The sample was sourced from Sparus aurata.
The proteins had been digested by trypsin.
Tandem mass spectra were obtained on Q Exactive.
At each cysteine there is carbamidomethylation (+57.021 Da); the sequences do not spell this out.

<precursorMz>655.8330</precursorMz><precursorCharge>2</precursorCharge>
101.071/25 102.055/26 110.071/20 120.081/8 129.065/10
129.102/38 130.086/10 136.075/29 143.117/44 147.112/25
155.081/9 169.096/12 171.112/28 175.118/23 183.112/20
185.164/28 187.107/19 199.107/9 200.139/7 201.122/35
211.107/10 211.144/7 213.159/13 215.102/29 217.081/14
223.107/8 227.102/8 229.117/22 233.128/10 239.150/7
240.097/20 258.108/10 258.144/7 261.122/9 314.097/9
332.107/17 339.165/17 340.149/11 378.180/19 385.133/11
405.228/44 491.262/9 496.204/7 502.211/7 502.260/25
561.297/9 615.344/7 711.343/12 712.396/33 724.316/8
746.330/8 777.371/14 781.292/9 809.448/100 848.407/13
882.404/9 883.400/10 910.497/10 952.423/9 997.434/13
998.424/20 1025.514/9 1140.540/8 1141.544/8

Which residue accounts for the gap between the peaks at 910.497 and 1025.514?
Taking the difference yields 115.017, in agreement with aspartate (D), residue mass 115.027.

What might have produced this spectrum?
AVDDTPPLPTER, probability 99%

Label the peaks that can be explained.
102.055 [immonium E], 143.117 [a2+], 171.112 [b2+], 175.118 [y1+], 258.144 [a3+], 314.097 [DDT-H2O internal], 332.107 [DDT internal], 405.228 [y7++], 502.211 [b5+], 502.260 [y4+], 615.344 [y5+], 712.396 [y6+], 809.448 [y7+], 910.497 [y8+], 1025.514 [y9+], 1140.540 [y10+], 1141.544 [y10+ isotope]

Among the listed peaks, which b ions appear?
b2 and b5.

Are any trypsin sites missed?
Missed sites: 0.